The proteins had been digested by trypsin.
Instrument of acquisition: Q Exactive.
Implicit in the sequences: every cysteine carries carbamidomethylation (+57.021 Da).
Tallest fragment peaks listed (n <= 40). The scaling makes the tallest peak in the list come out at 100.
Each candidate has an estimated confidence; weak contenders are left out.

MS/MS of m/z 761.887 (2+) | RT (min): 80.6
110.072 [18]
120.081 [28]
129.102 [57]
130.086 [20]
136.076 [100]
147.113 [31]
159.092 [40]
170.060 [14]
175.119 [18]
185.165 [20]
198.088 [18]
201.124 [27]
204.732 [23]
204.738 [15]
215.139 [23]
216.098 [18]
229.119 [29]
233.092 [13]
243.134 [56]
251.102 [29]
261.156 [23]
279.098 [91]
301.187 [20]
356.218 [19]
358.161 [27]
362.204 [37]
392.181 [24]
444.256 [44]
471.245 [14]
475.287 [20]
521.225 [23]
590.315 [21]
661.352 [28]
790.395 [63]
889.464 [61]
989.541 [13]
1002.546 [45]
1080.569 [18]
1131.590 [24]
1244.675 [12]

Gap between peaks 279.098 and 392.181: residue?
The spacing comes out at 113.083. That corresponds to leucine or isoleucine (L/I), residue mass 113.084.

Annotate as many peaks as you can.
y1 +K 147.113
y2 +N 261.156
y3 +T 362.204
y4 +L 475.287
y5 +D 590.315
y6 +A 661.352
y7 +E 790.395
y8 +V 889.464
y9 +L 1002.546
y10 +E 1131.590
y11 +L 1244.675
b2 +YD 279.098
b3 +L 392.181
b4 +E 521.225
y1-H2O 129.102
y1-NH3 130.086
a2 251.102
int TN-H2O 198.088
int DL-CO 201.124
int LT 215.139
int TN 216.098
int DL 229.119
int LE 243.134
int LEL 356.218
int DLE 358.161
int DLEL 471.245
imm. Y 136.076

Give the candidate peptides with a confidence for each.
YDLELVEADLTNK (prob. 0.99)

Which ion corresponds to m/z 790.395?
What appears at m/z 790.395 is y7, namely the last 7 residues (EADLTNK), charge 1+.

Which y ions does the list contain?
y1, y2, y3, y4, y5, y6, y7, y8, y9, y10 and y11.

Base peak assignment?
That's imm. Y at m/z 136.076, in other words the immonium ion of tyrosine.

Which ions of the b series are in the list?
b2, b3 and b4.